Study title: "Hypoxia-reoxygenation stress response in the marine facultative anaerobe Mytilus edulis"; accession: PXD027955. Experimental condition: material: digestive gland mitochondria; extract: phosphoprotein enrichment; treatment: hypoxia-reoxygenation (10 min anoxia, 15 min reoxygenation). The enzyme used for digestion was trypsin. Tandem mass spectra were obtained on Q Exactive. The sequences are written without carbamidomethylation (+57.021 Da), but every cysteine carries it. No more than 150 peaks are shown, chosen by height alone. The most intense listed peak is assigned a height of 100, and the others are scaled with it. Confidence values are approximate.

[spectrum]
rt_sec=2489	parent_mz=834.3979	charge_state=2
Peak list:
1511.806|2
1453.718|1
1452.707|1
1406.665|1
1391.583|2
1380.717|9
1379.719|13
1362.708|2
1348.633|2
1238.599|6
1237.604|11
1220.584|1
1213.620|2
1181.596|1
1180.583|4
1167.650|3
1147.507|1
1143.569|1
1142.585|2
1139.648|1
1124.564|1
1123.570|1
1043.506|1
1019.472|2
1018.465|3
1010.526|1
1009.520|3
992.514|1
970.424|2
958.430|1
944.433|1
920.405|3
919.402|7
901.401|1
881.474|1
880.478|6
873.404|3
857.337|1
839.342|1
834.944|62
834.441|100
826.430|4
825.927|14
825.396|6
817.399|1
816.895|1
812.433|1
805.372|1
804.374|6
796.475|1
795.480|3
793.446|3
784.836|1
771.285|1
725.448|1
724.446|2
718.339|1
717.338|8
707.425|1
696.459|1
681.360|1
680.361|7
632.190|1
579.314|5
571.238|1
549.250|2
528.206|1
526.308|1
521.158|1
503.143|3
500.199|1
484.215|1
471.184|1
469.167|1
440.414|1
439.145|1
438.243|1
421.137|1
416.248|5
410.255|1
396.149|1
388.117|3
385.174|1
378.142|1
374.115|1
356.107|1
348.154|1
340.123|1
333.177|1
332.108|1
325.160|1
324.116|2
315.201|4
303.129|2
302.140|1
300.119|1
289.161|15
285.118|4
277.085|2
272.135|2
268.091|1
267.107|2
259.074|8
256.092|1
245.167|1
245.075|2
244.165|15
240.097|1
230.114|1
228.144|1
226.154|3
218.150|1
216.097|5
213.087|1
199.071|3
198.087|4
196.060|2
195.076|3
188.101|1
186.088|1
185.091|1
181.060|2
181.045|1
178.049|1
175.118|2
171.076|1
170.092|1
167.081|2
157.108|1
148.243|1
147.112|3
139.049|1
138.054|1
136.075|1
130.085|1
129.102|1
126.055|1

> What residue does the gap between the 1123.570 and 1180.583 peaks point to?
They sit 57.013 apart, and that matches glycine (G) (residue mass 57.021).

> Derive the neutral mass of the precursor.
1666.781 Da [(m/z − 1.00728) × 2].

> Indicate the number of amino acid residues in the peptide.
Residue count: 16.

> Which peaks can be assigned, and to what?
147.112 y1, 244.165 y2, 315.201 y3, 416.248 y4, 579.314 y5, 680.361 y6, 793.446 y7, 880.478 y8, 1009.520 y9, 1123.570 y10, 1180.583 y11, 1237.604 y12, 1452.707 y14, 216.097 b2, 303.129 b3, 129.102 y1-H2O, 130.085 y1-NH3, 226.154 y2-H2O, 1220.584 y12-NH3, 1348.633 y13-NH3, 198.087 b2-H2O, 199.071 b2-NH3, 285.118 b3-H2O, 471.184 b5-NH3, 528.206 b6-NH3, 771.285 b8-NH3, 857.337 b9-H2O, 970.424 b10-H2O, 188.101 a2, 825.396 prec-H2O++, 136.075 imm(Y), 245.167 y2 M+1, 681.360 y6 M+1, 881.474 y8 M+1, 1010.526 y9 M+1, 1124.564 y10 M+1, 1181.596 y11 M+1, 1238.599 y12 M+1, 1453.718 y14 M+1

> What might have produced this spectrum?
1. QSSQGGNESLTYTAPK (0.99)
Looks chimeric with: EM[+15.9949]EDEVDSPATDDAK, charge 2, m/z 834.33; its peaks: 218.150 y2, 277.085 b2, 333.177 y3, 521.158 b4, 549.250 y5, 717.338 y7, 804.374 y8, 919.402 y9, 1018.465 y10, 1147.507 y11, 1391.583 y13